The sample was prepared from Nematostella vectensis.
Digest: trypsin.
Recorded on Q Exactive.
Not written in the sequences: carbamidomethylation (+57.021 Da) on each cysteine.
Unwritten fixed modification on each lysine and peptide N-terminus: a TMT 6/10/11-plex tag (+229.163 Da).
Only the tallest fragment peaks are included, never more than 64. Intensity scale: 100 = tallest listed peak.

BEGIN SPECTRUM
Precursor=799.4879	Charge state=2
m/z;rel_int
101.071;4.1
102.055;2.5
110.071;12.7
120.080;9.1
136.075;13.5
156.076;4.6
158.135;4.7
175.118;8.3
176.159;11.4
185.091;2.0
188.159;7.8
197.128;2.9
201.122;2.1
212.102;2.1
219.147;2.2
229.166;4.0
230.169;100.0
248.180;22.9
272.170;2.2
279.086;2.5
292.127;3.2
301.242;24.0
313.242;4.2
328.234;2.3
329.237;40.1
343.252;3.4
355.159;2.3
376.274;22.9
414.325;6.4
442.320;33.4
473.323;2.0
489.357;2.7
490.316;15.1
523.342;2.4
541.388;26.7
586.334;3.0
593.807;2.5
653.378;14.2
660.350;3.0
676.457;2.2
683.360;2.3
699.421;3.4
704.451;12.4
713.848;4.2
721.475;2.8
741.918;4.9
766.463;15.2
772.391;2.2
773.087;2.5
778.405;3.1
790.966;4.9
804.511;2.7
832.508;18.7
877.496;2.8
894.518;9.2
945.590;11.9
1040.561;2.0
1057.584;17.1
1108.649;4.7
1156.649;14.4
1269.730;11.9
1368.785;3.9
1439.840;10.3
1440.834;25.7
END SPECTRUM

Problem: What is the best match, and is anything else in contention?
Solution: VIVYQLYNK [confident]

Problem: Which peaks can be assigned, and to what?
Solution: 376.274 y(1) | 490.316 y(2) | 653.378 y(3) | 766.463 y(4) | 894.518 y(5) | 1057.584 y(6) | 1156.649 y(7) | 1269.730 y(8) | 329.237 b(1) | 442.320 b(2) | 541.388 b(3) | 704.451 b(4) | 832.508 b(5) | 945.590 b(6) | 1108.649 b(7) | 877.496 y(5)-17 | 1040.561 y(6)-17 | 301.242 a(1) | 414.325 a(2) | 676.457 a(4) | 804.511 a(5) | 790.966 precursor-17^2 | 292.127 int YQ | 101.071 imm. Q | 136.075 imm. Y | 230.169 cleaved tag

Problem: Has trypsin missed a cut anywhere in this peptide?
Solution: No.